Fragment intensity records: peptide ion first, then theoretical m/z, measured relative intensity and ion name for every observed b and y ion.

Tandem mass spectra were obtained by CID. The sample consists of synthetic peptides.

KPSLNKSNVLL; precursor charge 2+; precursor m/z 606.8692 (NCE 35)
226.155	9	b2
245.186	7	y2
313.187	1	b3
394.237	1	y7 2+
426.271	7	b4
435.246	3	b8 2+
458.297	3	y4
484.780	24	b9 2+
494.295	4	y9 2+
540.314	14	b5
541.322	100	b10 2+
542.822	22	y10 2+
545.329	1	y5
668.409	7	b6
673.424	2	y6
755.441	1	b7
787.467	3	y7
869.484	4	b8
900.551	2	y8
968.552	9	b9
987.583	8	y9
1084.636	10	y10

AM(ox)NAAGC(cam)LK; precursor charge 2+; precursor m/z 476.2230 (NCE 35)
147.113	7	y1
219.080	20	b2
260.197	11	y2
333.123	13	b3
404.160	41	b4
420.228	6	y3
440.704	19	y8 2+
548.286	74	y5
619.323	20	y6
692.249	4	b7
733.366	100	y7
805.333	9	b8

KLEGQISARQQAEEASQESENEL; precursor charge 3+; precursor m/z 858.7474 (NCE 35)
371.229	3	b3
375.187	6	y3
492.285	6	b9 2+
556.309	9	b5
591.262	12	y5
620.344	19	b11 2+
655.862	28	b12 2+
669.393	12	b6
720.305	50	y6
756.425	6	b7
784.905	59	b14 2+
820.424	91	b15 2+
827.462	19	b8
848.363	9	y7
863.940	6	b16 2+
927.969	66	b17 2+
935.395	22	y8
953.425	19	y17 2+
983.563	9	b9
992.490	100	b18 2+
1006.432	9	y9
1036.006	34	b19 2+
1100.527	81	b20 2+
1102.507	9	y20 2+
1135.475	9	y10
1157.549	53	b21 2+
1222.070	25	b22 2+
1223.570	16	y22 2+
1335.555	3	y12

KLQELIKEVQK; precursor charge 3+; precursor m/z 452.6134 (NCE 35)
147.113	6	y1
242.186	3	b2
316.192	8	y5 2+
372.734	5	y6 2+
374.240	6	y3
429.276	16	y7 2+
491.800	3	b8 2+
493.798	3	y8 2+
499.287	5	b4
503.282	14	y4
541.334	6	b9 2+
557.827	24	y9 2+
605.364	14	b10 2+
612.372	8	b5
614.369	100	y10 2+
631.377	13	y5
725.456	11	b6
744.461	3	y6

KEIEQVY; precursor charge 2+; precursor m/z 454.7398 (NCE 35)
182.081	44	y1
281.150	9	y2
314.669	2	b5 2+
364.203	9	b6 2+
371.229	5	b3
409.208	5	y3
500.271	5	b4
538.251	4	y4
628.330	16	b5
727.398	100	b6

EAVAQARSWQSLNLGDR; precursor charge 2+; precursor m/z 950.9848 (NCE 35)
460.251	13	y4
499.251	7	b5
570.288	3	b6
574.294	20	y5
666.344	7	y11 2+
687.378	17	y6
701.863	13	y12 2+
726.389	17	b7
765.892	7	y13 2+
774.410	33	y7
801.411	10	y14 2+
813.421	7	b8
886.464	97	y16 2+
902.469	17	y8
999.501	7	b9
1088.548	23	y9
1127.559	23	b10
1175.580	50	y10
1214.591	10	b11
1327.675	23	b12
1441.718	13	b13
1554.802	10	b14
1611.824	10	b15
1726.851	100	b16

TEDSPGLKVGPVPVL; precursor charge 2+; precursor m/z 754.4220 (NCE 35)
231.098	2	b2
328.223	41	y3
346.124	2	b3
427.292	2	y4
433.157	9	b4
524.344	4	y5
530.209	2	b5
538.347	8	y11 2+
581.366	16	y6
587.231	2	b6
590.814	6	b12 2+
639.377	8	y13 2+
680.434	18	y7
688.875	78	b14 2+
700.315	16	b7
808.529	20	y8
828.410	7	b8
921.613	2	y9
927.478	18	b9
978.635	4	y10
984.500	5	b10
1075.687	37	y11
1162.719	6	y12
1180.621	100	b12
1277.746	5	y13

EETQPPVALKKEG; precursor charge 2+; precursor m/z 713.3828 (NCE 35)
259.092	2	b2
323.200	1	y6 2+
333.177	7	y3
360.140	2	b3
461.272	9	y4
469.787	15	y9 2+
488.199	4	b4
547.298	1	b10 2+
574.356	6	y5
584.340	18	y11 2+
585.251	4	b5
611.346	2	b11 2+
645.393	12	y6
648.862	4	y12 2+
675.867	17	b12 2+
682.304	5	b6
744.461	1	y7
781.373	4	b7
841.514	10	y8
852.410	4	b8
938.567	100	y9
965.494	6	b9
1066.625	1	y10
1093.589	2	b10
1167.673	2	y11
1221.684	6	b11

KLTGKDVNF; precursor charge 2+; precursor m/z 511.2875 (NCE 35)
166.086	7	y1
242.186	7	b2
280.129	6	y2
322.192	2	b6 2+
340.174	4	y6 2+
343.234	6	b3
371.727	8	b7 2+
379.198	3	y3
390.698	1	y7 2+
400.255	4	b4
428.748	28	b8 2+
447.240	100	y8 2+
494.225	43	y4
528.350	4	b5
622.320	6	y5
643.377	8	b6
679.341	9	y6
742.446	15	b7
780.389	48	y7
856.489	6	b8
893.473	29	y8

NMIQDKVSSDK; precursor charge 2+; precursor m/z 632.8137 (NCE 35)
246.091	27	b2
262.140	4	y2
332.187	1	y6 2+
349.172	10	y3
359.175	50	b3
436.204	39	y4
453.730	5	y8 2+
458.731	3	b8 2+
487.233	4	b4
510.272	100	y9 2+
535.272	20	y5
575.792	54	y10 2+
602.260	19	b5
663.367	46	y6
730.355	6	b6
778.394	46	y7
829.424	19	b7
906.453	100	y8
916.456	8	b8
1003.488	4	b9
1019.537	76	y9
1118.515	24	b10

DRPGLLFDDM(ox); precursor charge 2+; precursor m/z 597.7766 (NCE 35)
270.150	2	b5 2+
272.135	40	b2
281.080	13	y2
326.692	3	b6 2+
369.188	3	b3
396.107	31	y3
400.227	6	b7 2+
426.210	5	b4
457.740	5	b8 2+
515.254	13	b9 2+
539.294	85	b5
540.263	35	y9 2+
543.176	54	y4
652.378	72	b6
656.260	56	y5
769.344	5	y6
799.446	70	b7
826.365	2	y7
914.473	25	b8
923.418	100	y8
1029.500	26	b9

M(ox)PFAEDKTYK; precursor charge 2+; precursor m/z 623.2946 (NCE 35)
245.095	9	b2
310.176	13	y2
392.164	11	b3
411.224	11	y3
427.716	3	y7 2+
463.201	12	b4
501.251	67	y8 2+
539.319	32	y4
550.242	24	b9 2+
592.244	100	b5
654.346	15	y5
707.271	22	b6
783.388	24	y6
835.365	7	b7
854.425	42	y7
936.413	7	b8
1001.494	33	y8
1098.547	12	y9
1099.476	19	b9

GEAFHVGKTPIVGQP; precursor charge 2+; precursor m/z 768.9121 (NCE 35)
542.236	5	b5
566.827	4	y11 2+
610.356	9	y6
618.840	7	b12 2+
640.362	1	y12 2+
641.304	17	b6
647.351	1	b13 2+
675.880	3	y13 2+
698.326	3	b7
711.404	100	y7
826.421	3	b8
839.499	1	y8
896.520	15	y9
927.468	4	b9
995.588	6	y10
1132.647	2	y11
1137.605	7	b11
1236.674	11	b12
1293.695	3	b13

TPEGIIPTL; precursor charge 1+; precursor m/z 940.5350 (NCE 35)
328.150	1	b3
330.202	5	y3
385.172	6	b4
443.286	8	y4
498.256	30	b5
611.340	100	b6
708.393	2	b7
742.435	1	y7
809.440	8	b8